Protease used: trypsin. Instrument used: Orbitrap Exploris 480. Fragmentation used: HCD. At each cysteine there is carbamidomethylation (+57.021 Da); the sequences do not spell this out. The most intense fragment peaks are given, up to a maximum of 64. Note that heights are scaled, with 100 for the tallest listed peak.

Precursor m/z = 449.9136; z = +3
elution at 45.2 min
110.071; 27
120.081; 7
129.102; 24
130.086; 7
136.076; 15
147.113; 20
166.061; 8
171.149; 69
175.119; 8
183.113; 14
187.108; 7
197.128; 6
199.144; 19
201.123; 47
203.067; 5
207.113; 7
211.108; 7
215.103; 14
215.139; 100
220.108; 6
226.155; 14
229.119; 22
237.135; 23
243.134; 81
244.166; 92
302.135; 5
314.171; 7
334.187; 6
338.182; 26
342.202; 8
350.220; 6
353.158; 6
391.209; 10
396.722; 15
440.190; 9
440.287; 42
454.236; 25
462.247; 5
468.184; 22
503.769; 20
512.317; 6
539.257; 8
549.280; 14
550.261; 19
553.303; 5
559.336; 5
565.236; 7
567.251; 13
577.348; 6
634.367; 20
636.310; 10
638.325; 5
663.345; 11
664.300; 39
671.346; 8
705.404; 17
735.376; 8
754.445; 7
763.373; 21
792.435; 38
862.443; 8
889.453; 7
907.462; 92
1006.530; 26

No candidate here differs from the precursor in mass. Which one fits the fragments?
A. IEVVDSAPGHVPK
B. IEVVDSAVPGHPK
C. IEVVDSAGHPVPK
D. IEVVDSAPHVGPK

Option: C; peptide: IEVVDSAGHPVPK. Count the b and y ions that match: 13 for A, 13 for B, 15 for C and 13 for D.

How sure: 0.99
Fragment matches:
immonium H	110.071
y1-H2O	129.102
y1-NH3	130.086
y1	147.113
internal-VV-CO	171.149
internal-VD-CO	187.108
internal-PV	197.128
internal-VV	199.144
internal-EV-CO	201.123
internal-DS	203.067
internal-EV-H2O	211.108
internal-VD	215.103
a2	215.139
y2-H2O	226.155
internal-EV	229.119
b2	243.134
y2	244.166
internal-VDS	302.135
internal-VVD	314.171
internal-HPV	334.187
b3	342.202
internal-SAGH	353.158
internal-GHPV	391.209
y8++	396.722
y4	440.287
y9++	454.236
y10++	503.769
y11++	553.303
y5	577.348
y6	634.367
y7	705.404
y8	792.435
y9-H2O	889.453
y9	907.462
y10	1006.530